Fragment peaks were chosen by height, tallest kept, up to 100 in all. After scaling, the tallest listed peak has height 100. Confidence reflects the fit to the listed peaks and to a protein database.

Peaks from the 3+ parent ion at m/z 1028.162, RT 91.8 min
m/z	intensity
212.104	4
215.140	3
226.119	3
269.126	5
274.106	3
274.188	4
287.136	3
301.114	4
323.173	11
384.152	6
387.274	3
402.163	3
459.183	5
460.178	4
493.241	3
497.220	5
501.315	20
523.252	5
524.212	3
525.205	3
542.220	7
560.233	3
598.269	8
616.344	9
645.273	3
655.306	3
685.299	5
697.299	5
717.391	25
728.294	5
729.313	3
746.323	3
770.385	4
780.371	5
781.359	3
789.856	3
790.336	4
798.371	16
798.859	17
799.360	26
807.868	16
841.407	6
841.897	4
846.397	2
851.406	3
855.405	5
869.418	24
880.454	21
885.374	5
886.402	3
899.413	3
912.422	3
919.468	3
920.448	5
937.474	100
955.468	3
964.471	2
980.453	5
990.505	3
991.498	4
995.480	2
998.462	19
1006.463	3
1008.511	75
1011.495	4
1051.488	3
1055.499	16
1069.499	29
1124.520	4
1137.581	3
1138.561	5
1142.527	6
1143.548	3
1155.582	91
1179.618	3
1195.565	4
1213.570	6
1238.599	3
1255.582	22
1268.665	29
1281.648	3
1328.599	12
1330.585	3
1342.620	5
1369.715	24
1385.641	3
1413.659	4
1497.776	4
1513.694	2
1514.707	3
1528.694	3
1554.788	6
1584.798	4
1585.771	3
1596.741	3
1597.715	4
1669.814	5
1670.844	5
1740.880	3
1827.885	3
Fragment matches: 274.188 -> y2 +VR, 387.274 -> y3 +L, 501.315 -> y4 +N, 616.344 -> y5 +D, 717.391 -> y6 +T, 880.454 -> y7 +Y, 937.474 -> y8 +G, 1008.511 -> y9 +A, 1155.582 -> y10 +F, 1268.665 -> y11 +L, 1369.715 -> y12 +T, 1497.776 -> y13 +Q, 1554.788 -> y14 +G, 1669.814 -> y15 +D, 1827.885 -> y17 +SA, 523.252 -> b5, 697.299 -> b6 +C[Propionamide], 885.374 -> b8 +TS, 998.462 -> b9 +L, 1069.499 -> b10 +A, 1255.582 -> b11 +W, 1342.620 -> b12 +S, 1413.659 -> b13 +A, 919.468 -> y8-H2O, 920.448 -> y8-NH3, 990.505 -> y9-H2O, 1137.581 -> y10-H2O, 1138.561 -> y10-NH3, 980.453 -> b9-H2O, 1051.488 -> b10-H2O, 215.140 -> int TL, 226.119 -> int PQ, 269.126 -> int GQT-H2O, 274.106 -> int SAD, 287.136 -> int GQT, 301.114 -> int DGQ, 323.173 -> int PPQ, 402.163 -> int DGQT, 497.220 -> int PPQC[Propionamide], 598.269 -> int PPQC[Propionamide]T, 685.299 -> int PPQC[Propionamide]TS
Interpretation: AEPPQC[Propionamide]TSLAWSADGQTLFAGYTDNLVR
Confidence: 0.90
Calculated monoisotopic mass: 3081.4502 Da; Bond coverage: 21 of 27; From protein: Small ribosomal subunit protein RACK1 (RACK1, P63244); Protein positions: 281-308; Species: Homo sapiens

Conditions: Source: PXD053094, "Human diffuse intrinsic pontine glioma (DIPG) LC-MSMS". Sample from Homo sapiens. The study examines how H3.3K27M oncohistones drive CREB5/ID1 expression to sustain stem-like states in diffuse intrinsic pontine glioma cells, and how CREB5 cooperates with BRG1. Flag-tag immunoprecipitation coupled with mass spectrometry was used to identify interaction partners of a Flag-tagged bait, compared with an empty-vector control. The sample: material: anti-Flag immunoprecipitate from whole-cell lysate; extract: Flag affinity pull-down, SDS-PAGE gel bands. Digest: trypsin. Recorded with HCD fragmentation (instrument: Q Exactive HF).